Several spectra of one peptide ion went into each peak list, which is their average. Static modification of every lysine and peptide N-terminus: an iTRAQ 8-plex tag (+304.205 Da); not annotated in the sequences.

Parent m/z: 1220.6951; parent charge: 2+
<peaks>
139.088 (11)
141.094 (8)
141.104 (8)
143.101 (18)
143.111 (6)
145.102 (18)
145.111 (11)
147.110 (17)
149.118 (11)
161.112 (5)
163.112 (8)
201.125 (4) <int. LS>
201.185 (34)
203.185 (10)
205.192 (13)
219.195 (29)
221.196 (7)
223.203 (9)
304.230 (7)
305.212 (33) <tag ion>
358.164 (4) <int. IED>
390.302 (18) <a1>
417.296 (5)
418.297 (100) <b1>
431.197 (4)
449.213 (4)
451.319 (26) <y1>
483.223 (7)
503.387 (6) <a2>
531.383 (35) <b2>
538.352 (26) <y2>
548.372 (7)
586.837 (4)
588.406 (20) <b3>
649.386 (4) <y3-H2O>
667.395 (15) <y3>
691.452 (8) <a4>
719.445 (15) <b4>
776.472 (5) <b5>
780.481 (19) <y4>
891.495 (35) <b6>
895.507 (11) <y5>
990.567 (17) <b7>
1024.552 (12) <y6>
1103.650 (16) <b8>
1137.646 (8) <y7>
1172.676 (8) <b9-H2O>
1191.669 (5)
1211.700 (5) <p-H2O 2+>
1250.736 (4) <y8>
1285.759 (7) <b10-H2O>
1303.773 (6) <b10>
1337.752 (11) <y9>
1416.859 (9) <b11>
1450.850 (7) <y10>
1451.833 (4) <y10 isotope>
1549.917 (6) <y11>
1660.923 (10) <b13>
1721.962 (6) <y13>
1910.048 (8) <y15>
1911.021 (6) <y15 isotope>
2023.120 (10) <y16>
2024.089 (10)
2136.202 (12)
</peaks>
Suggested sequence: ILGMGDVLSLIEDIESK [secure]
Modifications: only the fixed ones
Formula: C94[13C]14H186N24[15N]2O34S
Bond coverage: 16 of 16
Species: Escherichia coli

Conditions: Sample source (organism): Escherichia coli. Fragmentation: HCD.